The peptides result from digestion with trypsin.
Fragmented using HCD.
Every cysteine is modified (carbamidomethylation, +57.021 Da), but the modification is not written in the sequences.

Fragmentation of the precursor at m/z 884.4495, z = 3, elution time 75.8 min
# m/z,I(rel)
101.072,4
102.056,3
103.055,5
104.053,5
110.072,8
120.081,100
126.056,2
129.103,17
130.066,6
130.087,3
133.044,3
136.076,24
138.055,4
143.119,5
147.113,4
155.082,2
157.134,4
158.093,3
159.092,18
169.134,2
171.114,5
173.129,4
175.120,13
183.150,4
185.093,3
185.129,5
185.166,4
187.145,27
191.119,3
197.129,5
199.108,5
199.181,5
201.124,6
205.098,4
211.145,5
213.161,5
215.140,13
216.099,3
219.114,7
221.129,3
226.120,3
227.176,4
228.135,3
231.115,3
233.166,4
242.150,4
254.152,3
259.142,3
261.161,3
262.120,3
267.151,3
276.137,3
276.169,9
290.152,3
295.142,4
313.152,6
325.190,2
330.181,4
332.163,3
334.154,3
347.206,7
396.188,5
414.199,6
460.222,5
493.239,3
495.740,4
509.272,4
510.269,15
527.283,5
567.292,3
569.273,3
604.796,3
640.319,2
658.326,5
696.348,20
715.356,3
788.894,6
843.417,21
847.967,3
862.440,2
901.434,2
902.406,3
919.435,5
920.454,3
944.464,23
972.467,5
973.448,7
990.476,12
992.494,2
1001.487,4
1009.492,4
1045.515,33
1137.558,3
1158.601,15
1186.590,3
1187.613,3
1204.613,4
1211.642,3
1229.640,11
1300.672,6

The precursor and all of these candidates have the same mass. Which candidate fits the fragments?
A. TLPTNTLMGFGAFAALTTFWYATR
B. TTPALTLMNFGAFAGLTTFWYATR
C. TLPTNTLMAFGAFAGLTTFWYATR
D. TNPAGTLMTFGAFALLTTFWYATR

Candidate A, TLPTNTLMGFGAFAALTTFWYATR.

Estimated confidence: almost certain, 99%
Assigned peaks:
104.053 → M immonium
120.081 → F immonium
136.076 → Y immonium
157.134 → internal AL-CO
158.093 → y1-NH3
159.092 → W immonium
171.114 → internal PT-CO
175.120 → y1
183.150 → internal LP-CO
185.129 → internal AL
187.145 → a2
191.119 → internal AF-CO
197.129 → b2-H2O
199.108 → internal PT
205.098 → internal GF
211.145 → internal LP
215.140 → b2
216.099 → internal TN
219.114 → internal AF
259.142 → y2-NH3
262.120 → internal GFG
276.137 → internal FGA
276.169 → y2
290.152 → internal AFA
295.142 → internal PTN-H2O
313.152 → internal PTN
330.181 → y3-NH3
334.154 → internal FW
347.206 → y3
414.199 → internal PTNT
460.222 → internal NTLM
493.239 → y4-NH3
509.272 → b5-H2O
510.269 → y4
527.283 → b5
658.326 → internal PTNTLM
696.348 → y5
843.417 → y6
944.464 → y7
1045.515 → y8
1158.601 → y9
1186.590 → b12-H2O
1204.613 → b12
1229.640 → y10
1300.672 → y11